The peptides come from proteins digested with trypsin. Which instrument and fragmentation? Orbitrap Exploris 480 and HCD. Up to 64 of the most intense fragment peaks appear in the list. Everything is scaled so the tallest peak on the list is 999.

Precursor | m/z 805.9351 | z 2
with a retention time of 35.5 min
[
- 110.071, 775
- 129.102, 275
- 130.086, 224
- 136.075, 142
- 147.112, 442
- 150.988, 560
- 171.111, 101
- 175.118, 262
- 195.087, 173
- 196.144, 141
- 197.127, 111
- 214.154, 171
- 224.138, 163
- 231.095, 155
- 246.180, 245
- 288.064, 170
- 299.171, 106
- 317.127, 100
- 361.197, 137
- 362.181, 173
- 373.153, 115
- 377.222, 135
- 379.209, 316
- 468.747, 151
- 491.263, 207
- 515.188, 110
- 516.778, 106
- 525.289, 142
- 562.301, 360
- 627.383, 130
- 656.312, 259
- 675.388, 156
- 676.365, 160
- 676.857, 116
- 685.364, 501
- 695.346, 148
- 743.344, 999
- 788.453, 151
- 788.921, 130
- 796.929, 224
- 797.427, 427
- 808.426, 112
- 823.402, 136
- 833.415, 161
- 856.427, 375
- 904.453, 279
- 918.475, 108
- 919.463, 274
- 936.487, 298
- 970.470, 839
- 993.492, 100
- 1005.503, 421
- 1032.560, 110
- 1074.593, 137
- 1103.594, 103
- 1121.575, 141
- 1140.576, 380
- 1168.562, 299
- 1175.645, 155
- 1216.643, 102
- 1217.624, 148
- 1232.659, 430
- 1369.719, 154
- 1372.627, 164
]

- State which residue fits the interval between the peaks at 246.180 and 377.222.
  The difference is 131.042, which corresponds to methionine (M), residue mass 131.040.

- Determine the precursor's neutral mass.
  Computed: 1609.856 Da. Method: (m/z − 1.00728) × 2.

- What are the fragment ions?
  147.112 = y1, 246.180 = y2, 377.222 = y3, 491.263 = y4, 562.301 = y5, 675.388 = y6, 1074.593 = y10, 1175.645 = y11, 1232.659 = y12, 1369.719 = y13, 685.364 = y13(2+), 379.209 = b3, 823.402 = b8, 936.487 = b9, 468.747 = b9(2+), 525.289 = b10(2+), 129.102 = y1-H2O, 130.086 = y1-NH3, 676.365 = y13-H2O(2+), 676.857 = y13-NH3(2+), 224.138 = b2-H2O, 361.197 = b3-H2O, 362.181 = b3-NH3, 918.475 = b9-H2O, 919.463 = b9-NH3, 516.778 = b10-NH3(2+), 1216.643 = b12-H2O, 1217.624 = b12-NH3, 214.154 = a2, 796.929 = prec-H2O(2+), 797.427 = prec-NH3(2+), 195.087 = int(HG), 299.171 = int(NAL), 317.127 = int(ANM), 110.071 = immonium H

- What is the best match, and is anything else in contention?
  QLHGTTNALIANMVK
Confidence: 99%
Lower-ranked matches: none found